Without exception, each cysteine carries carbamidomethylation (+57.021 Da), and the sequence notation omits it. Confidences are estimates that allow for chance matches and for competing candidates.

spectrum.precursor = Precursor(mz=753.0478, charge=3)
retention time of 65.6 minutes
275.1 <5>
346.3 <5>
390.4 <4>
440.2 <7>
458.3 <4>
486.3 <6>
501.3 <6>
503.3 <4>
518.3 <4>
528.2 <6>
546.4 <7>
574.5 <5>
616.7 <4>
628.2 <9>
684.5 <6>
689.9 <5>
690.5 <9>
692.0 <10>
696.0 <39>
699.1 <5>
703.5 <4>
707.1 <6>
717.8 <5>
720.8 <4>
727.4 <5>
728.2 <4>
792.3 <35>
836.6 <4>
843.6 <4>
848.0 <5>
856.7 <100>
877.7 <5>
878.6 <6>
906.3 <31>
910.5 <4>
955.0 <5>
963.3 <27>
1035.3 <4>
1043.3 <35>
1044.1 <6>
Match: TACNVEEAFINTAKEIYRK
Chance of being right: 0.90
PTMs: only the fixed ones
Molecular formula: C98H157N27O32S
Calculated monoisotopic mass: 2256.1209 Da
Share of listed intensity explained: 68%
Bonds covered: 8 of 18
Species: Sus scrofa
Precursor neutral mass: 2256.122 Da
Stretches of unproven order: T1-A2, F9-A13, K14-K19
Annotated peaks:
mz,ion
836.6,y6
692.0,y11++
727.4,y12++
792.3,y13++
856.7,y14++
906.3,y15++
963.3,y16++
1043.3,y17++
696.0,y17+++
546.4,b5
690.5,y5-H2O
528.2,b5-H2O

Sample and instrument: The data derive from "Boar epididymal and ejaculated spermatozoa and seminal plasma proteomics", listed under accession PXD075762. Taxon: Sus scrofa domesticus. Conditions of this sample: strain: Pietrain; material: epididymal spermatozoa; health: mature fertile; fraction: gel band 14; extract: SDS extraction, SDS-PAGE in-gel tryptic digest. Protein cleavage by trypsin. Fragmentation by CID; spectra measured on LTQ Orbitrap Velos. The fragment scans are low resolution (about ±0.5 m/z).